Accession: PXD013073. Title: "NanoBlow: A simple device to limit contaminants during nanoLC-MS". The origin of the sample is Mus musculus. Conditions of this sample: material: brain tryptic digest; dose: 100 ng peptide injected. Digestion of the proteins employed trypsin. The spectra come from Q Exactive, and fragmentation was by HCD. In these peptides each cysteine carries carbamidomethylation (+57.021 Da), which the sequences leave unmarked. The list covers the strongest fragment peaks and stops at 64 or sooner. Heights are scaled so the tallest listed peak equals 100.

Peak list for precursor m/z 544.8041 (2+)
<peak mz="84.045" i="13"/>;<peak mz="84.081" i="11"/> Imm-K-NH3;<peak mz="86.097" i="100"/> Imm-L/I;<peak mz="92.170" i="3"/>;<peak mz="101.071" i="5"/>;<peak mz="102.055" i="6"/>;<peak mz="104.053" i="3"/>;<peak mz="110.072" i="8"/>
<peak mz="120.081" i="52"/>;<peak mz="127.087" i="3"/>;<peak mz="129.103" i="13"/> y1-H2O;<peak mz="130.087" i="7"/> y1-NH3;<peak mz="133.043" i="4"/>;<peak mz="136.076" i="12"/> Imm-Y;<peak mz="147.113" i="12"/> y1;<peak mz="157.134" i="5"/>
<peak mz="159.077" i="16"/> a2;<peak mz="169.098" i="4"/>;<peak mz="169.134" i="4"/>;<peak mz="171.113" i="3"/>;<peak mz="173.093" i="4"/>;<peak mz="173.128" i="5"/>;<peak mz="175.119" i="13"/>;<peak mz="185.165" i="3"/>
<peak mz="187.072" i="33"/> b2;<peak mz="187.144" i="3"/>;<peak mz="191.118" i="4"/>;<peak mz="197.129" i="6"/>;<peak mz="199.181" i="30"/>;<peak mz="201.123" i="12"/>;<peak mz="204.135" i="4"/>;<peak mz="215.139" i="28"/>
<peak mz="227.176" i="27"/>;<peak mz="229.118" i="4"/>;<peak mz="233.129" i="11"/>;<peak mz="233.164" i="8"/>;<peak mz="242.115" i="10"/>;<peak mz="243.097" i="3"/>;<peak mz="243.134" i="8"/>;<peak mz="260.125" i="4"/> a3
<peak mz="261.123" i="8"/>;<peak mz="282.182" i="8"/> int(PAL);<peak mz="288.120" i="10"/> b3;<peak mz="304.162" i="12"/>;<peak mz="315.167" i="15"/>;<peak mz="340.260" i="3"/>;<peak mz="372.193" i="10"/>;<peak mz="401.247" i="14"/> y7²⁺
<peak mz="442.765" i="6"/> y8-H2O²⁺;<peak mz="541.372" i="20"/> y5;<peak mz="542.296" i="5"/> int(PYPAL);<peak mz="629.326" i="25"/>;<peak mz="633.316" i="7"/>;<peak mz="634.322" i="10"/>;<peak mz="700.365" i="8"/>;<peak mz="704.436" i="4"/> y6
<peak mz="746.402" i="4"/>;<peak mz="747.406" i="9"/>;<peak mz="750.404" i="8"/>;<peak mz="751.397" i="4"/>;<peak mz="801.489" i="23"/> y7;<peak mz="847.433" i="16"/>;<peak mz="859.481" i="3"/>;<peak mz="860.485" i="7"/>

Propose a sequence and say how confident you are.
DATPYPALIK
Est. probability: 0.99

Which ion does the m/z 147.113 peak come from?
m/z 147.113 is due to y1, that is, the last residue (K), charge 1+.

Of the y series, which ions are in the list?
y1, y5, y6 and y7.

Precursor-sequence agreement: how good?
The calculated m/z comes out at 544.8030, for an error of +2.1 ppm.

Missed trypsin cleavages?
It has none.